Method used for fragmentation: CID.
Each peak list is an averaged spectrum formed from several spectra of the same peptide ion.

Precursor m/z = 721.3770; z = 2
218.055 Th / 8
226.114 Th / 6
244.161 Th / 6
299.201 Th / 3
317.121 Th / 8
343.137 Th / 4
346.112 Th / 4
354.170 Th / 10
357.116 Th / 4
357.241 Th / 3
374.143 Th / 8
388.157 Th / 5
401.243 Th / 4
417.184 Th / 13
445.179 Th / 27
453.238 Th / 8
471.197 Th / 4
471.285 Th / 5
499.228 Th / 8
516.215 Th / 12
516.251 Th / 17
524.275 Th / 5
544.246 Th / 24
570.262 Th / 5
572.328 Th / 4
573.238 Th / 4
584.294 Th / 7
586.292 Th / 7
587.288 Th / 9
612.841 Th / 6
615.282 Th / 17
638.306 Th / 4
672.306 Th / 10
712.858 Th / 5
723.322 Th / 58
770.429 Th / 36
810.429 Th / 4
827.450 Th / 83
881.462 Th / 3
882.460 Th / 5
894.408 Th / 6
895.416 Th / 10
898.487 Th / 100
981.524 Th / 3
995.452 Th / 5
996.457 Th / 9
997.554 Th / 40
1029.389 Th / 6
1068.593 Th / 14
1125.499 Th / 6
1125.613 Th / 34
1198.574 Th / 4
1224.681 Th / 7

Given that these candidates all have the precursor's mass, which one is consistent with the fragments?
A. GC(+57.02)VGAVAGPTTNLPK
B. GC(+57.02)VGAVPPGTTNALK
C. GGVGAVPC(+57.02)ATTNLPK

It is A, GC(+57.02)VGAVAGPTTNLPK. Matching b and y ions: 20 for A, 12 for B and 6 for C.

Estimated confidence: 99%
Annotated peaks:
m/z 244.16: y_2 +PK
m/z 357.24: y_3 +L
m/z 471.29: y_4 +N
m/z 572.33: y_5 +T
m/z 770.43: y_7 +PT
m/z 827.45: y_8 +G
m/z 898.49: y_9 +A
m/z 997.55: y_10 +V
m/z 1068.59: y_11 +A
m/z 1125.61: y_12 +G
m/z 1224.68: y_13 +V
m/z 612.84: y_13^2
m/z 218.06: b_2 +GC(+57.02)
m/z 317.12: b_3 +V
m/z 374.14: b_4 +G
m/z 445.18: b_5 +A
m/z 544.25: b_6 +V
m/z 615.28: b_7 +A
m/z 672.31: b_8 +G
m/z 1198.57: b_13
m/z 810.43: y_8-NH3
m/z 881.46: y_9-NH3
m/z 417.18: a_5
m/z 516.25: a_6
m/z 587.29: a_7
m/z 712.86: prec-NH3^2
m/z 226.11: internal-AGP
m/z 388.16: internal-C(+57.02)VGA